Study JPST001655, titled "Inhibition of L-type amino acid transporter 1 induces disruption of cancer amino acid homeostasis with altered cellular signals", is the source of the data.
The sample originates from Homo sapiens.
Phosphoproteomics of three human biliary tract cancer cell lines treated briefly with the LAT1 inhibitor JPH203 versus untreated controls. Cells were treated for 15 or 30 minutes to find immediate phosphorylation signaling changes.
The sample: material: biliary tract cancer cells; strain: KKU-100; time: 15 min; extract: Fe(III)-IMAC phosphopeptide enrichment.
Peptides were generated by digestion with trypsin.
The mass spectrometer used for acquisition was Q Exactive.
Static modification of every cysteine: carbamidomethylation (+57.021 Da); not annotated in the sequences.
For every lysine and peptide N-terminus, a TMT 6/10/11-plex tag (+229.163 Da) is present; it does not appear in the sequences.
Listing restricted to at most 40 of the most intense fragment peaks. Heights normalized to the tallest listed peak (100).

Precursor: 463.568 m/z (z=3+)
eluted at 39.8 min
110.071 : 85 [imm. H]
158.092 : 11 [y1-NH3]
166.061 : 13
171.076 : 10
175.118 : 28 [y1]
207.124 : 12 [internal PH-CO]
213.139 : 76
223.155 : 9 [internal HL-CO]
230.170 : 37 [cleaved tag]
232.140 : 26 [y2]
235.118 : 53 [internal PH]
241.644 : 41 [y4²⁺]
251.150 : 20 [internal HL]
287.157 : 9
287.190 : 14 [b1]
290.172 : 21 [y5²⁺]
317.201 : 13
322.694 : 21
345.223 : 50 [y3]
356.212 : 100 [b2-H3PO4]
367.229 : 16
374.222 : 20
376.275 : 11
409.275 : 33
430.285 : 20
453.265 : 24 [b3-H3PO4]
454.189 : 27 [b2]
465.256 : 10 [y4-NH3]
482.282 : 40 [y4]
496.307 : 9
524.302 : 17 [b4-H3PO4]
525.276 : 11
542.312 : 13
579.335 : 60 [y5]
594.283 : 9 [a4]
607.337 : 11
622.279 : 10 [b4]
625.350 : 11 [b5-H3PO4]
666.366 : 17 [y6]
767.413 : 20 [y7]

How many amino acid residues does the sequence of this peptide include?
11 residues.

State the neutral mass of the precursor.
1387.682 Da. Working: subtract the proton mass 1.00728 from the m/z, then multiply by 3.

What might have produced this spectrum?
GS(ph)PATSPHLGR, probability 0.99